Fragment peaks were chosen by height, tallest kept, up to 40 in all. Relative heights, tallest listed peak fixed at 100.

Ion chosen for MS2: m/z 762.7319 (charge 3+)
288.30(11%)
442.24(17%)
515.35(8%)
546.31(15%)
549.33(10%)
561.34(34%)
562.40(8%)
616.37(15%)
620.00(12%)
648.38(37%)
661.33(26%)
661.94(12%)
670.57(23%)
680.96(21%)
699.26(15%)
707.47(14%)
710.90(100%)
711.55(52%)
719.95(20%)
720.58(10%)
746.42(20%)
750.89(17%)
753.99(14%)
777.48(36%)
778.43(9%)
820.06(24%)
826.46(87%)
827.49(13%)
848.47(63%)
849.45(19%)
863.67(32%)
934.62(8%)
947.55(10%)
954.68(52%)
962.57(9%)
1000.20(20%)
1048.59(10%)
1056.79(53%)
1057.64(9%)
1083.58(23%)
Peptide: [+304.2071]-IMSAGPTFETVAESC[+57.0215]LLR
Confidence in the match: very strong, 99%
Formula: C93[13C]7H165N23[15N]2O31S2; Calculated mass: 2285.1720 Da; Share of listed intensity explained: 61%; Protein: Purine nucleoside phosphorylase (Pnp, P85973); Taxon: Rattus norvegicus; Precursor neutral mass: 2285.174 Da; Cleavage: one end was not made by the enzyme
Fragment ions: y2 at 288.30, y4 at 561.34, y5 at 648.38, y6 at 777.48, y7 at 848.47, y8 at 947.55, y9 at 1048.59, b2 at 549.33, b4 at 707.47, b7 at 962.57, b9++ at 620.00, b10++ at 670.57, b11++ at 719.95, b13++ at 820.06, b14++ at 863.67, b16++ at 1000.20, b17++ at 1056.79, b10-H2O++ at 661.33, b11-H2O++ at 710.90, b5-H2O or b12-H2O++ at 746.42, y4 M+1 at 562.40, y6 M+1 at 778.43, y7 M+1 at 849.45

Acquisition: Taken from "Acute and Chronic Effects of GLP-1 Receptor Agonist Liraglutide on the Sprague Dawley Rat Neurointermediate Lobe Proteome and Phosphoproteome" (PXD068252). Species: Rattus norvegicus. Trypsin digestion, TMTpro 16-plex labelling, high pH reversed-phase fractionation (20 fractions), optional TiO2/FeNTA phosphopeptide enrichment, nano-LC-MS/MS on Orbitrap Fusion Lumos. Sample details: material: neurointermediate lobe of pituitary; strain: Sprague Dawley; fraction: 12. Proteolysis was carried out with trypsin. These are CID spectra acquired on Orbitrap Fusion Lumos. Fragment tolerance: 0.5 m/z.